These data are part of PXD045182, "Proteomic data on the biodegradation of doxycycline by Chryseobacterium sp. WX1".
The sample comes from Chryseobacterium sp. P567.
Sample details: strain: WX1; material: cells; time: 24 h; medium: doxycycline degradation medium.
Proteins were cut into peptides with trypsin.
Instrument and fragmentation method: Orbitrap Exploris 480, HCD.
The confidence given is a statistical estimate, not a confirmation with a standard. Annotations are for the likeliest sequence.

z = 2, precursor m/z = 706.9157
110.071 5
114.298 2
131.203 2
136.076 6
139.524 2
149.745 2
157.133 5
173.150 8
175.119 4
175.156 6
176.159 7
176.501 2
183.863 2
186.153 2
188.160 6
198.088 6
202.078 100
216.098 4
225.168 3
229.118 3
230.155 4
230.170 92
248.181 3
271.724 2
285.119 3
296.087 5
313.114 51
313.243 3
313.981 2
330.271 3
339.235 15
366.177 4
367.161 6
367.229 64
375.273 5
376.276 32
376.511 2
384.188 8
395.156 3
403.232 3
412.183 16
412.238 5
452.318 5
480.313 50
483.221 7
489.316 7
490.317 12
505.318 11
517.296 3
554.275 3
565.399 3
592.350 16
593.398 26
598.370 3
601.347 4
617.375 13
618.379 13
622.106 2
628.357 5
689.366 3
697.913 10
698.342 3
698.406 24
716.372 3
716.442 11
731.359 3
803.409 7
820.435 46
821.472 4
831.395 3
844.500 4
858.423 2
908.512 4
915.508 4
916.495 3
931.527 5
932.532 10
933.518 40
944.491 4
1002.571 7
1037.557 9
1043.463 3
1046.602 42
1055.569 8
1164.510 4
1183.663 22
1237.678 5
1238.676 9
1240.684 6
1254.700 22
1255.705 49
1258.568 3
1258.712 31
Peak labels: y1 +K(tmt) = 376.28 | y2 +E = 505.32 | y3 +S = 592.35 | y5 +NN = 820.44 | y6 +I = 933.52 | y7 +L = 1046.60 | b1 +(tmt)-H = 367.23 | b2 +L = 480.31 | b3 +I = 593.40 | b6 +NNS = 908.51 | b7 +E = 1037.56 | y4-NH3 = 689.37 | y5-NH3 = 803.41 | y6-H2O = 915.51 | y6-NH3 = 916.50 | a1 = 339.24 | a2 = 452.32 | a3 = 565.40 | parent-H2O^2 = 697.91 | parent-NH3^2 = 698.41 | imm. H = 110.07 | tag ion = 230.17
Call: (tmt)-HLINNSEK(tmt)
Estimated probability: 99%
Modifications: a TMT 6/10/11-plex tag on the N-terminus and a TMT 6/10/11-plex tag on K8
Molecular formula: C56[13C]8H107N15[15N]2O18
Theoretical neutral mass: 1411.8189 Da
Precursor error: -1.5 ppm
Backbone bonds with an ion: 6 of 7
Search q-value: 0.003
Measured neutral mass: 1411.817 Da
Order not shown by the fragments: none